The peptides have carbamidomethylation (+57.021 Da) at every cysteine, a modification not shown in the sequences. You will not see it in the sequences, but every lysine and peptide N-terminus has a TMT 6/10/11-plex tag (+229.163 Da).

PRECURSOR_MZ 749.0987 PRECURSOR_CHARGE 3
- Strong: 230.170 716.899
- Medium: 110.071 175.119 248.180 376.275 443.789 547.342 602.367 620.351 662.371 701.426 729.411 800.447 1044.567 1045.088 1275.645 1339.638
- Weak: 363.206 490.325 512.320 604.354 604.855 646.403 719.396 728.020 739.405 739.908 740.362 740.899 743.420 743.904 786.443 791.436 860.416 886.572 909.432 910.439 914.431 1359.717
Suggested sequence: ALKDHGQDYLVGNK (confidence 0.99)
Calculated mass: 2244.2835 Da | Precursor mass error: -4.1 ppm | Share of listed intensity explained: 41% | Backbone bonds with an ion: 8 of 13 | Organism: Gallus gallus | Stretches of unproven order: A1-D4, G6-Q7, G12-N13
Assignments: whole tag 230.170, b4(2+) 443.789, b8(2+) 662.371, y3 547.342, imm H 110.071, y1 376.275, b10(2+) 800.447, y4 646.403, b5(2+) 512.320, b9(2+) 743.904, b4 886.572, prec-17(3+) 743.420, y10 1359.717, b7(2+) 604.855, b10-18(2+) 791.436

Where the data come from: The sample was sourced from Gallus gallus. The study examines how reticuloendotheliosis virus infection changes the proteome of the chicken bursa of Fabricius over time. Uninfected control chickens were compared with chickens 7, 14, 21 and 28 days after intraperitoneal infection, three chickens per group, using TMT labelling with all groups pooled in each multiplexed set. Experimental condition: strain: specific-pathogen-free chicken; material: bursa of Fabricius; fraction: 5. The digest was prepared with trypsin. Tandem mass spectra were obtained on Q Exactive Plus by means of HCD fragmentation.